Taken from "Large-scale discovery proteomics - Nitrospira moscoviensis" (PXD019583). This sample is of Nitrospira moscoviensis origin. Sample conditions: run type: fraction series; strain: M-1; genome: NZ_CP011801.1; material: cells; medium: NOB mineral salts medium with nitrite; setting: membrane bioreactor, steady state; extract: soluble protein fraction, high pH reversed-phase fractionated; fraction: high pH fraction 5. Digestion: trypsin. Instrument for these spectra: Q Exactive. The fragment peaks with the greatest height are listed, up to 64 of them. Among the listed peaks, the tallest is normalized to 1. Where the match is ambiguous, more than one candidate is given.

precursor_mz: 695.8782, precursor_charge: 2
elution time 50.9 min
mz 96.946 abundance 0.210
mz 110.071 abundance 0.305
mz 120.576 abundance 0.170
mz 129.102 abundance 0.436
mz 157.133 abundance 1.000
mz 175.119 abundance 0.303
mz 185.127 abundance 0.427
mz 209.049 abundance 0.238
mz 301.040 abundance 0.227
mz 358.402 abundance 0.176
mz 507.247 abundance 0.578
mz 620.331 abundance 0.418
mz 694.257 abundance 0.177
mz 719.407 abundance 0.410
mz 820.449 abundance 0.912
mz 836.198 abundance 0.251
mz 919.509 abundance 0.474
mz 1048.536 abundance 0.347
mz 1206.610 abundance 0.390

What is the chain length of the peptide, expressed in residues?
It contains 14 residues.

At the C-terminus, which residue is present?
The residue is arginine (R).

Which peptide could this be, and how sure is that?
1) ALGTEVTVLSTSGR - 99%

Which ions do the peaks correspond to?
a2 157.133; y1 175.119; b2 185.127; y5 507.247; y6 620.331; y7 719.407; y8 820.449; y9 919.509; y10 1048.536; y12 1206.610

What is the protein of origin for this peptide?
Alcohol dehydrogenase, NADP-dependent (adhC, A0A0K2GIJ3), residues 196 to 209.

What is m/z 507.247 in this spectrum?
m/z 507.247 corresponds to y5, i.e. the last 5 residues (STSGR), charge 1+.